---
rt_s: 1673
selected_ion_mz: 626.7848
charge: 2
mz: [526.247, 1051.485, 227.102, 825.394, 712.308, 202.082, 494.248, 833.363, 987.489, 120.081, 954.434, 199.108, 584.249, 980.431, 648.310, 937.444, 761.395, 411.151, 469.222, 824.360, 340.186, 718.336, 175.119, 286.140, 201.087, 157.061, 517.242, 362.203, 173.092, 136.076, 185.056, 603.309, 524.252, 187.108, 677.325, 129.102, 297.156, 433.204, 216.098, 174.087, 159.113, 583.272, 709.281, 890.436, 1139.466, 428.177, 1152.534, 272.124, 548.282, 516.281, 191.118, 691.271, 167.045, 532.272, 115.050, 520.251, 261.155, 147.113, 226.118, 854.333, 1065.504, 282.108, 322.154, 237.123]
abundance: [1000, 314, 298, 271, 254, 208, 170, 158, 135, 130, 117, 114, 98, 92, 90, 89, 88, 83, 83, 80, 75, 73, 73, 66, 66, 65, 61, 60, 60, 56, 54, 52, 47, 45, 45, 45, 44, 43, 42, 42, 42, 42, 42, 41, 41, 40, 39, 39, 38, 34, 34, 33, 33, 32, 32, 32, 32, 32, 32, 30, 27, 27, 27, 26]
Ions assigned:
- imm F, 120.081
- a2, 174.087
- y1, 175.119
- b2-17, 185.056
- internal PE-28, 199.108
- b2, 202.082
- internal PE, 227.102
- b3-17, 282.108
- y2, 322.154
- internal PEI, 340.186
- b4-17, 411.151
- b4, 428.177
- y3, 469.222
- y8-64^2, 494.248
- y8-18^2, 517.242
- y4-64, 520.251
- y8^2, 526.247
- y9^2, 583.272
- y4, 584.249
- y5-64, 648.310
- y5, 712.308
- y6-64, 761.395
- y6, 825.394
- y7-64, 890.436
- y7, 954.434
- y8-64, 987.489
- y8, 1051.485
Call: SNPEIQDFM(ox)R (prob. 0.99)
PTMs: oxidation on M9; Chemical formula: C52H81N15O19S; Monoisotopic mass: 1251.5554 Da; Explained intensity: 68%; Bonds covered: 9 of 9; From protein: Beta-hexosaminidase subunit alpha (HEXA, P06865); Protein positions: 331-340; Species: Homo sapiens; Residues the ladder does not order: none

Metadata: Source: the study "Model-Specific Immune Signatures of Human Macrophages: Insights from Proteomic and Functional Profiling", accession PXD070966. Derived from Homo sapiens. Recorded for this sample: material: PBMC-derived macrophages; treatment: IFN-gamma; dose: 10 ng/mL; time: 48 h; medium: RPMI-1640 with 5% human serum and M-CSF. Digested with trypsin. Data were collected with HCD fragmentation on Orbitrap Exploris 480.